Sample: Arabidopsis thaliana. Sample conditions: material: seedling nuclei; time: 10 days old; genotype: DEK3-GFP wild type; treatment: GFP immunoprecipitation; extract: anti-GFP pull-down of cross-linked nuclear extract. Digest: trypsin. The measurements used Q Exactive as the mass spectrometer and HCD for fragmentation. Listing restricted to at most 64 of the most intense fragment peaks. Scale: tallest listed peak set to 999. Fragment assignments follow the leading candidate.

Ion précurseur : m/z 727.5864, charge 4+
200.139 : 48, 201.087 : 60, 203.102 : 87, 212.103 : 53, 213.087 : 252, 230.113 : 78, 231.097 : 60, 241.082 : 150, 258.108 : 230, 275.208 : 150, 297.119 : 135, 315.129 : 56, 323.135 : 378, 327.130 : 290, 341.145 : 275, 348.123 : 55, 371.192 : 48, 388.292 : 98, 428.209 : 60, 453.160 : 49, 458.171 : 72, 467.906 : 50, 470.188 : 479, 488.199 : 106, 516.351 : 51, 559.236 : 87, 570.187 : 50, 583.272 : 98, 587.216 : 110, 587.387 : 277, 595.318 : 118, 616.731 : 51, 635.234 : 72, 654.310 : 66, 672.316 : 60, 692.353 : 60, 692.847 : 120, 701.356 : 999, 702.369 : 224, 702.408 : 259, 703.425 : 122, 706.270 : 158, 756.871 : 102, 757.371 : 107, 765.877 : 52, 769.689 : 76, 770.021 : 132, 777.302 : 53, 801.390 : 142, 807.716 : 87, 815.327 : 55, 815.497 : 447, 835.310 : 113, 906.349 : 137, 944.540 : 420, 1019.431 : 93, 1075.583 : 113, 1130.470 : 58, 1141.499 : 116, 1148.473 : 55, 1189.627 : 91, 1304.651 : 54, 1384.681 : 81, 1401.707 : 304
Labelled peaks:
- 275.208: y2 +KK
- 388.292: y3 +I
- 516.351: y4 +Q
- 587.387: y5 +A
- 702.408: y6 +D
- 815.497: y7 +I
- 944.540: y8 +E
- 1075.583: y9 +M
- 1189.627: y10 +N
- 595.318: y10^2
- 1304.651: y11 +D
- 1401.707: y12 +P
- 701.356: y12^2
- 467.906: y12^3
- 765.877: y13^2 +E
- 801.390: y14^2 +A
- 769.689: y20^3
- 231.097: b2 +ET
- 488.199: b4 +QE
- 672.316: b6 +LA
- 1384.681: y12-NH3
- 692.353: y12-H2O^2
- 692.847: y12-NH3^2
- 756.871: y13-H2O^2
- 757.371: y13-NH3^2
- 213.087: b2-H2O
- 341.145: b3-H2O
- 470.188: b4-H2O
- 583.272: b5-H2O
- 654.310: b6-H2O
- 1141.499: b10-H2O
- 203.102: a2
- 200.139: int AK
- 201.087: int AE
- 212.103: int TQ-H2O
- 230.113: int TQ
- 258.108: int QE
- 315.129: int DAQ
- 327.130: int PDN
- 348.123: int M(+15.99)AE
- 371.192: int QEL
- 458.171: int PDNM
- 587.216: int PDNME
- 770.021: y20^3+i
Assignment: ETQELAKDEDM(+15.99)AEPDNMEIDAQIKK
How sure: 0.99
PTMs: oxidation on M11 | Calculated monoisotopic mass: 2906.3161 Da | Precursor error: +0.1 ppm | Matched intensity: 76% | Bond coverage: 17 of 24 | Observed mass: 2906.316 Da | Order taken from the database: E1-T2, Q3-E4, K7-M11